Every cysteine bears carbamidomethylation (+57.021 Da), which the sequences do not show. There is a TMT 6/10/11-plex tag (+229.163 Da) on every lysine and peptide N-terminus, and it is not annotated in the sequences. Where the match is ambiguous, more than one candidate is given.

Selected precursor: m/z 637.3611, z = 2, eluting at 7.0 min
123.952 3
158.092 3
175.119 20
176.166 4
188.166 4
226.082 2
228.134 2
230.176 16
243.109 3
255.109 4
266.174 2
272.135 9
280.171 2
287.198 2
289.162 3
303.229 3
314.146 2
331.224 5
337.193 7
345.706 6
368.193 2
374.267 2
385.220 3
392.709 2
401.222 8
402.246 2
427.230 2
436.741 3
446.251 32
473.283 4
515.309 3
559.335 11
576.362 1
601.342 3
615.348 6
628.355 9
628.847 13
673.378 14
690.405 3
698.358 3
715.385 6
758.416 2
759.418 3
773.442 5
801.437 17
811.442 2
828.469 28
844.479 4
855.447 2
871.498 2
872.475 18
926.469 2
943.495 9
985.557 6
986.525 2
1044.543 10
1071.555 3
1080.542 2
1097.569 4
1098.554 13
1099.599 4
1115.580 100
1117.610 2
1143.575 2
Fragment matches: 175.119 (y1), 289.162 (y2), 402.246 (y3), 473.283 (y4), 601.342 (y5), 715.385 (y6), 828.469 (y7), 943.495 (y8), 331.224 (b1), 446.251 (b2), 559.335 (b3), 673.378 (b4), 801.437 (b5), 872.475 (b6), 985.557 (b7), 1099.599 (b8), 158.092 (y1-17), 272.135 (y2-17), 385.220 (y3-17), 698.358 (y6-17), 811.442 (y7-17), 926.469 (y8-17), 855.447 (b6-17), 773.442 (a5), 844.479 (a6), 628.355 (p-18(2+)), 628.847 (p-17(2+)), 228.134 (int IN), 243.109 (int NQ), 314.146 (int NQA), 427.230 (int INQA)
Call: TDINQALNR, 0.99
Modified residues: only the fixed ones
Calculated monoisotopic mass: 1272.6989 Da
Error: +6.9 ppm
Explained intensity: 52%
Organism: Escherichia coli
Precursor neutral mass: 1272.708 Da
Stretches of unproven order: none

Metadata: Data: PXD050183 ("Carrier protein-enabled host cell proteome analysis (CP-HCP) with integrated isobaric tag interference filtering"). Sample origin: Escherichia coli. Conditions of this sample: strain: DH5-alpha; material: cell lysate digest; medium: LB broth. Protease: trypsin. For these measurements the instrument was Orbitrap Fusion and fragmentation was done by HCD.